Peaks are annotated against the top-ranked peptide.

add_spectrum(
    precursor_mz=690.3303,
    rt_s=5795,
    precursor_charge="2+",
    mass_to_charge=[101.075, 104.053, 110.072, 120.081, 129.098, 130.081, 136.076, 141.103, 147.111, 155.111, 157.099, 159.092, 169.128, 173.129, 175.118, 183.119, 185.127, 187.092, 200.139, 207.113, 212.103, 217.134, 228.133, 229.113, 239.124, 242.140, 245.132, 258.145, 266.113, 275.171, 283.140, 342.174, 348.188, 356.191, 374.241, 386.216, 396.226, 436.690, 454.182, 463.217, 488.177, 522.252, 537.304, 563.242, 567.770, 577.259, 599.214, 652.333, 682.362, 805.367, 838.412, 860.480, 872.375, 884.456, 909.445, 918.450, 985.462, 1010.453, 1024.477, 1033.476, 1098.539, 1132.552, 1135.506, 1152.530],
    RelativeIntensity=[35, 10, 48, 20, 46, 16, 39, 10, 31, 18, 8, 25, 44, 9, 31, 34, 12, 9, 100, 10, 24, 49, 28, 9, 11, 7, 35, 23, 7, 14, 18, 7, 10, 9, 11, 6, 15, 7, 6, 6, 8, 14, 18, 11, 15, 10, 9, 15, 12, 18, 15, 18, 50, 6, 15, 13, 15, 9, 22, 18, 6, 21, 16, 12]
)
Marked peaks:
- 147.111: y1
- 275.171: y2
- 374.241: y3
- 537.304: y4
- 652.333: y5
- 838.412: y6
- 909.445: y7
- 1024.477: y8
- 1152.530: y9
- 228.133: b2
- 356.191: b3
- 258.145: y2-NH3
- 1135.506: y9-NH3
- 567.770: y9-H2O^2
- 200.139: a2
- 488.177: DAWD internal
- 136.076: Imm-Y
- 159.092: Imm-W
Peptide candidates:
- NLQDAWDYVQK: 99%
Modifications: none
Matched intensity: 34%
Observed mass: 1378.646 Da

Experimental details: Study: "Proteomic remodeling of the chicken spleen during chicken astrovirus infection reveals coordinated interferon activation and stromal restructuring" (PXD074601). Sample species: Gallus gallus. Experimental condition: strain: specific-pathogen-free White Leghorn; material: spleen; time: 4 days post-infection. The digesting enzyme was trypsin. The instrument was Q Exactive.